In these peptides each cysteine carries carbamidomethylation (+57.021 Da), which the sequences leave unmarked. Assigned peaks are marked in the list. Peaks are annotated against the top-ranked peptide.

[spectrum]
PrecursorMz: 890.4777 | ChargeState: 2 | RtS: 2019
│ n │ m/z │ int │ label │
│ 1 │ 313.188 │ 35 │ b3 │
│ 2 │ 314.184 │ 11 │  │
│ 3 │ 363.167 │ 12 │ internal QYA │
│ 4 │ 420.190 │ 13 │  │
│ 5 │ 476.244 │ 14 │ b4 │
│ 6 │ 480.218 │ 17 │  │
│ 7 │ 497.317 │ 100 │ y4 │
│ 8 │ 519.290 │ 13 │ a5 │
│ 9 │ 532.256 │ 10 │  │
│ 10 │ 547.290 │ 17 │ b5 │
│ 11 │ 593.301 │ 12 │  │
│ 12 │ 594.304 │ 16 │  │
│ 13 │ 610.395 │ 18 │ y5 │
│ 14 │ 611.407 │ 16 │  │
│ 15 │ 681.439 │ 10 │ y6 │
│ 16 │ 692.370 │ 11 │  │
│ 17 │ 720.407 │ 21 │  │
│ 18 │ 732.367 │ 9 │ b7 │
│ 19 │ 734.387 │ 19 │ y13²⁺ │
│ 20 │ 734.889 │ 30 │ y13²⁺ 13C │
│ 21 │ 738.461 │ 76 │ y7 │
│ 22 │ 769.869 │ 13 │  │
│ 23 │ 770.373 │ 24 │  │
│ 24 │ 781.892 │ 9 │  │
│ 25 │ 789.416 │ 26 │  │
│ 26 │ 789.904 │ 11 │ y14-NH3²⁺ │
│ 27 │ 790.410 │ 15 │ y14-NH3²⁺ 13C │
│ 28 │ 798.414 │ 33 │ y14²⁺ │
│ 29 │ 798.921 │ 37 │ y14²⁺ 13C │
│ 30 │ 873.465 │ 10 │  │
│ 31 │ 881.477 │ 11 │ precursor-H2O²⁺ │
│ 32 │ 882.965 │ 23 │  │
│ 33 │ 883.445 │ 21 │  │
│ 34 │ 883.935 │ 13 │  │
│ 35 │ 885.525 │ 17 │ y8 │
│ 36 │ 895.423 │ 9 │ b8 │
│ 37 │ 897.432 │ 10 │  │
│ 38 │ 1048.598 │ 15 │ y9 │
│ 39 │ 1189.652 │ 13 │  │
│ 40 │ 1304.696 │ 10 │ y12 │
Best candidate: ALQYAGQYFGAIPRPK, 99%
PTMs: none | Chemical formula: C84H126N22O21 | Bond coverage: 10 of 15 | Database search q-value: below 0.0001 | Precursor neutral mass: 1778.941 Da | Stretches of unproven order: A1-L2, G6-Q7, P13-K16
Likely co-fragmented peptide: DNLHIVFTSLHGTSIK, charge 2, m/z 891.48; its peaks: b4 480.218, b5 593.301, b6 692.370, y11 1189.652

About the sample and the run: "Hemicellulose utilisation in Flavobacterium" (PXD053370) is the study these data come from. The sample comes from Flavobacterium sp. F52. Digested with trypsin. Acquisition instrument: Orbitrap Fusion.